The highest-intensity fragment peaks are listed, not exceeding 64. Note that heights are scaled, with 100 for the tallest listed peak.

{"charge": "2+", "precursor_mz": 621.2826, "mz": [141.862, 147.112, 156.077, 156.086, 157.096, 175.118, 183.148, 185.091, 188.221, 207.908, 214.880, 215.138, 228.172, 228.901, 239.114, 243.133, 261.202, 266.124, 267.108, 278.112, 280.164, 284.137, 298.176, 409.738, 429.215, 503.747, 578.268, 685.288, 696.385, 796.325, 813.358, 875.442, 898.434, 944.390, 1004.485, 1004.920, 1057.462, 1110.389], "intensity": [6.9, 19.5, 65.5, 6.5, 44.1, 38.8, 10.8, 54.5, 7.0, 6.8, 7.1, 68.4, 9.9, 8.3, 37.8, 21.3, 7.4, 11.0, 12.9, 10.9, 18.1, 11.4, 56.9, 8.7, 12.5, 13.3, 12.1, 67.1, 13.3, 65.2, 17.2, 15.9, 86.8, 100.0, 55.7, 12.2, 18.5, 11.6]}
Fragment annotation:
* 156.077 = y1
* 157.096 = a2
* 185.091 = b2
* 266.124 = y2-H2O
* 267.108 = y2-NH3
* 280.164 = b3-H2O
* 284.137 = y2
* 298.176 = b3
* 429.215 = b4
* 685.288 = y6
* 796.325 = y7-NH3
* 813.358 = y7
* 944.390 = y8
* 1057.462 = y9
Proposed sequence: SPIMQGNTEQH
Confidence: high
Modified residues: none
Error: +0.0 ppm
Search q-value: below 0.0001
Protein: Cyclin-dependent kinase 9 (CDK9, P50750)
Organism: Homo sapiens
Observed mass: 1240.551 Da
Stretches of unproven order: S1-P2, G6-E9

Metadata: Species of origin: Homo sapiens. Sample details: strain: HCT116; material: cells; treatment: doxorubicin and biotin; dose: doxorubicin 1 µM; biotin 50 µM; time: 24 h; medium: McCoy's 5A with dialyzed FBS; extract: streptavidin enrichment of biotinylated proteins. Protein digestion was performed with trypsin. Measured on Q Exactive. The software merged each recognised isotope cluster into one peak at charge 1.